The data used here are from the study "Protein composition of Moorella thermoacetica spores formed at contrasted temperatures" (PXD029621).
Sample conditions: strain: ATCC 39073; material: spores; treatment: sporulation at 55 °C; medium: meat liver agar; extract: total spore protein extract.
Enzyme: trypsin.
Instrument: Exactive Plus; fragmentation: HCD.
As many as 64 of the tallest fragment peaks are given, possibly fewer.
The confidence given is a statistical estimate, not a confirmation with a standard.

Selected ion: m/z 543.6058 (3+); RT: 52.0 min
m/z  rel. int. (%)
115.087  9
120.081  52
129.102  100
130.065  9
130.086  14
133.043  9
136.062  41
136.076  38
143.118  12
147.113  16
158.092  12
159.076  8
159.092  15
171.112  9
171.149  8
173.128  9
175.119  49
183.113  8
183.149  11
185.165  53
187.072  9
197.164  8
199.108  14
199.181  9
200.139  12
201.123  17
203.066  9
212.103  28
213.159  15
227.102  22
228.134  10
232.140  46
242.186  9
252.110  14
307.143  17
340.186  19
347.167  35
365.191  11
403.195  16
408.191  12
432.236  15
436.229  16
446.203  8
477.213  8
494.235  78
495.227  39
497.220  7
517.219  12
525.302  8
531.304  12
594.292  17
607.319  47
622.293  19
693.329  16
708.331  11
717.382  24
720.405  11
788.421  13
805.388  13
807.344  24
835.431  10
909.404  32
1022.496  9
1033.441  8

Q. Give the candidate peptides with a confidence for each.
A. GGHLAGEATDILFDGR
Reliability: very high

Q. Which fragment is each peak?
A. 494.235 -> y4; 120.081 -> imm F; 175.119 -> y1; 607.319 -> y5; 232.140 -> y2; 347.167 -> y3; 909.404 -> b10; 622.293 -> b7; 693.329 -> b8; 436.229 -> b5; 252.110 -> b3; 158.092 -> y1-NH3; 365.191 -> b4; 720.405 -> y6; 835.431 -> y7; 1022.496 -> b11; 446.203 -> b10-H2O^2; 477.213 -> y4-NH3

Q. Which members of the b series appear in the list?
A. b3, b4, b5, b7, b8, b10 and b11.

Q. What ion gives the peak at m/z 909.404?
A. mz=909.404; ion=b10; description=the first 10 residues (GGHLAGEATD), charge 1+

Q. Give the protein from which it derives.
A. Hydroxymethylpyrimidine/phosphomethylpyrimidine kinase (Moth_0867, Q2RK55), residues 174 to 189; number of other genes with the same peptide: 1.